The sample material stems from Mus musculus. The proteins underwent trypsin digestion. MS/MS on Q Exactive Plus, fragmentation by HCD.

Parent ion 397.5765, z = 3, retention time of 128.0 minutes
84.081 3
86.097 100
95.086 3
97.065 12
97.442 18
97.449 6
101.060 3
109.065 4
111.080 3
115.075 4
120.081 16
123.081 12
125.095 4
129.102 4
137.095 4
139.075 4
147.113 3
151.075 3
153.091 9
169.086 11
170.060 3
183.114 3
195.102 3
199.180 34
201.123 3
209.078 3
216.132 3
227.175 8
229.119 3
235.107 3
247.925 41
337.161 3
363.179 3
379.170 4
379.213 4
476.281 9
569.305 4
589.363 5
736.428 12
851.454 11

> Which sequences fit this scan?
LILDFLNSKK [0.99]

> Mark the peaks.
84.081	Imm-K-NH3
86.097	Imm-L/I
120.081	Imm-F
129.102	y1-H2O
147.113	y1
199.180	a2
201.123	int LD-CO
216.132	int SK
227.175	b2
229.119	int LD
476.281	y4
589.363	y5
736.428	y6
851.454	y7

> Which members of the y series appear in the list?
y1, y4, y5, y6 and y7.